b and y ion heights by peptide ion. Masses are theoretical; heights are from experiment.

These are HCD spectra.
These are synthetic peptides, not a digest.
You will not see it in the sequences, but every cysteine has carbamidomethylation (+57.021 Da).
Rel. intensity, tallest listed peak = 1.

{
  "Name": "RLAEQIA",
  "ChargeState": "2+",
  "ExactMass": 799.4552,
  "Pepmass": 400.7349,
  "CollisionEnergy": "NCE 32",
  "data": {"203.139": [0.070, "y2"], "235.640": [0.030, "b4++"], "270.192": [0.060, "b2"], "341.230": [0.190, "b3"], "470.272": [0.700, "b4"], "598.331": [1.000, "b5"], "711.415": [0.030, "b6"]}
}

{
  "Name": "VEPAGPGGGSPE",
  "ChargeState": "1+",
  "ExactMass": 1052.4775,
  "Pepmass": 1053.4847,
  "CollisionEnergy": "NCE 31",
  "data": {"245.113": [0.120, "y2"], "332.145": [0.030, "y3"], "454.230": [0.030, "b5"], "600.262": [0.440, "y7"], "608.304": [0.040, "b7"], "657.284": [0.390, "y8"], "665.325": [0.050, "b8"], "722.347": [0.070, "b9"], "728.321": [0.050, "y9"], "809.379": [0.190, "b10"], "825.374": [1.000, "y10"], "954.416": [0.030, "y11"]}
}

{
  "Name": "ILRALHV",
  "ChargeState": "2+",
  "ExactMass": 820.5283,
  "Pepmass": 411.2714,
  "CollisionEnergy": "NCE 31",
  "data": {"118.086": [0.120, "y1"], "227.175": [0.030, "b2"], "255.145": [0.260, "y2"], "352.732": [0.380, "b6++"], "368.229": [0.020, "y3"], "383.277": [0.110, "b3"], "439.266": [0.020, "y4"], "454.314": [0.240, "b4"], "567.398": [1.000, "b5"], "595.367": [0.070, "y5"], "704.457": [0.260, "b6"], "708.452": [0.150, "y6"]}
}

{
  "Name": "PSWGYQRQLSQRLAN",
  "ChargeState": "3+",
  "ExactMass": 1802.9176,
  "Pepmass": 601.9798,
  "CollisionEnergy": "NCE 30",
  "data": {"133.061": [0.070, "y1"], "159.095": [0.160, "imm W"], "185.092": [0.220, "b2"], "204.098": [0.020, "y2"], "371.171": [0.020, "b3"], "438.212": [0.010, "b7++"], "502.241": [0.020, "b8++"], "543.312": [0.030, "y9++"], "558.783": [0.020, "b9++"], "601.342": [0.010, "y5"], "607.342": [0.050, "y10++"], "688.374": [0.070, "y6"], "688.873": [0.100, "y11++"], "717.384": [0.580, "y12++"], "744.379": [0.020, "b12++"], "801.458": [0.030, "y7"], "810.424": [0.740, "y13++"], "836.439": [0.040, "b14++"], "853.940": [1.000, "y14++"]}
}

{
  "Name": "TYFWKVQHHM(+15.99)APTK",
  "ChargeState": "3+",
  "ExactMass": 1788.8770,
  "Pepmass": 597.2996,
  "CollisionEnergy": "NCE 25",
  "data": {"147.113": [0.071, "y1"], "265.118": [0.286, "b2"], "412.187": [0.071, "b3"], "532.769": [0.071, "y9++"], "563.286": [0.036, "y5"], "689.856": [0.357, "y11++"], "763.390": [1.000, "y12++"], "822.393": [0.036, "b13++"], "844.922": [0.071, "y13++"]}
}

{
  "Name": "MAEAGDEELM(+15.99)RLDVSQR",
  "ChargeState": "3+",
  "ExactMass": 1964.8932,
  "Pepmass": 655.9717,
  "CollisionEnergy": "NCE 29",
  "data": {"175.119": [0.090, "y1"], "203.085": [0.440, "b2"], "332.127": [0.250, "b3"], "390.210": [0.040, "y3"], "403.165": [0.060, "b4"], "437.249": [0.030, "y7++"], "489.278": [0.200, "y4"], "510.766": [0.050, "y8++"], "567.308": [0.120, "y9++"], "604.305": [0.060, "y5"], "631.830": [0.130, "y10++"], "696.351": [0.280, "y11++"], "717.389": [0.020, "y6"], "753.865": [0.140, "y12++"], "782.375": [0.870, "y13++"], "817.894": [0.950, "y14++"], "882.415": [1.000, "y15++"], "917.934": [0.730, "y16++"]}
}

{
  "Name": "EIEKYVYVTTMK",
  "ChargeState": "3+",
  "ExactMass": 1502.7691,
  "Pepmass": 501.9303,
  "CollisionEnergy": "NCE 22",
  "data": {"147.113": [0.030, "y1"], "240.628": [0.060, "y4++"], "243.134": [0.070, "b2"], "278.153": [0.030, "y2"], "290.162": [0.180, "y5++"], "371.694": [0.280, "y6++"], "379.201": [0.140, "y3"], "421.228": [0.070, "y7++"], "480.249": [1.000, "y4"], "566.807": [0.100, "y9++"], "579.317": [0.820, "y5"], "631.328": [0.290, "y10++"], "687.870": [0.030, "y11++"], "742.380": [0.920, "y6"], "762.403": [0.090, "b6"], "841.449": [0.030, "y7"], "925.467": [0.050, "b7"]}
}

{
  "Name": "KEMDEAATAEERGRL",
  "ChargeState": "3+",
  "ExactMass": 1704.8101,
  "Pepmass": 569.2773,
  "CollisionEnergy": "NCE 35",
  "data": {"132.102": [0.010, "y1"], "251.166": [0.040, "y4++"], "258.145": [0.050, "b2"], "315.688": [0.140, "y5++"], "345.224": [0.030, "y3"], "389.185": [0.030, "b3"], "415.728": [0.010, "y7++"], "466.251": [0.040, "y8++"], "501.326": [0.030, "y4"], "501.770": [0.070, "y9++"], "504.212": [0.030, "b4"], "537.289": [0.230, "y10++"], "601.810": [0.430, "y11++"], "630.368": [0.030, "y5"], "633.255": [0.010, "b5"], "659.323": [0.360, "y12++"], "704.292": [0.020, "b6"], "724.844": [1.000, "y13++"], "775.329": [0.010, "b7"], "789.365": [0.890, "y14++"]}
}

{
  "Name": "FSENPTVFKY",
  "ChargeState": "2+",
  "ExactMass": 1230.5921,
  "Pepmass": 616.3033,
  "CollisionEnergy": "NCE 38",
  "data": {"182.081": [0.200, "y1"], "235.108": [0.590, "b2"], "310.176": [1.000, "y2"], "364.150": [0.070, "b3"], "377.710": [0.140, "y6++"], "457.245": [0.710, "y3"], "478.193": [0.150, "b4"], "556.313": [0.240, "y4"], "575.246": [0.030, "b5"], "657.361": [0.140, "y5"], "676.294": [0.030, "b6"], "754.413": [0.750, "y6"], "775.362": [0.040, "b7"], "868.456": [0.170, "y7"], "997.499": [0.100, "y8"], "1084.531": [0.180, "y9"]}
}